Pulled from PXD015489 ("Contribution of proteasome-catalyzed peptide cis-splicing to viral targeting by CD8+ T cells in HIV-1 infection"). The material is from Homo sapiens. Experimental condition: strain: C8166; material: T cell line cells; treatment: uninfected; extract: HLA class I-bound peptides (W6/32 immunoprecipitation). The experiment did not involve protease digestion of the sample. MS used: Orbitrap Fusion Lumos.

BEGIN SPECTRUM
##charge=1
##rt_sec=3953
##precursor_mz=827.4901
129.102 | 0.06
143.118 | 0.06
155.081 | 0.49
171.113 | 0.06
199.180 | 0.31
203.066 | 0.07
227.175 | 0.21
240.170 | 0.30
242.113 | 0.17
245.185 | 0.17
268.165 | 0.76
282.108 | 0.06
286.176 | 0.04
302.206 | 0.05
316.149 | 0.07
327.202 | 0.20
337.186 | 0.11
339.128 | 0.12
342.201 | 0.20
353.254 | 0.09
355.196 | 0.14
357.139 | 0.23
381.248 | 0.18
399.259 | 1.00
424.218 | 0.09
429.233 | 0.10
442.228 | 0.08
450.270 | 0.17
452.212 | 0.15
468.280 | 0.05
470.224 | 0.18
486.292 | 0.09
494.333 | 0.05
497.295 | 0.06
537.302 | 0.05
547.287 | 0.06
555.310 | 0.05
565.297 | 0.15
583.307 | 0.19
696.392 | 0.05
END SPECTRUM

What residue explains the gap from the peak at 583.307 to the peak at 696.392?
For a gap of 113.085, the match is leucine or isoleucine (L/I), with residue mass 113.084.

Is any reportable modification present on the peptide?
Nope.

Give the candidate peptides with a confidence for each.
DLLSPGIL
Confidence: 90%
Runners-up: SVELPGLL, 5%

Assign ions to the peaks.
245.185 (y(2)+), 302.206 (y(3)+), 399.259 (y(4)+), 486.292 (y(5)+), 342.201 (b(3)+), 429.233 (b(4)+), 583.307 (b(6)+), 696.392 (b(7)+), 227.175 (y(2)-H2O+), 381.248 (y(4)-H2O+), 468.280 (y(5)-H2O+), 565.297 (b(6)-H2O+), 555.310 (a(6)+), 242.113 (int. SPG), 268.165 (int. PGI), 355.196 (int. LSPG)

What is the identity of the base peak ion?
The annotation at m/z 399.259 is y(4)+, which stands for the last 4 residues (PGIL), charge 1+.

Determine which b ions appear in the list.
b3, b4, b6 and b7.

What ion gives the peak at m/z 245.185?
Ion: y(2)+. m/z: 245.185. Corresponds to the last 2 residues (IL), charge 1+.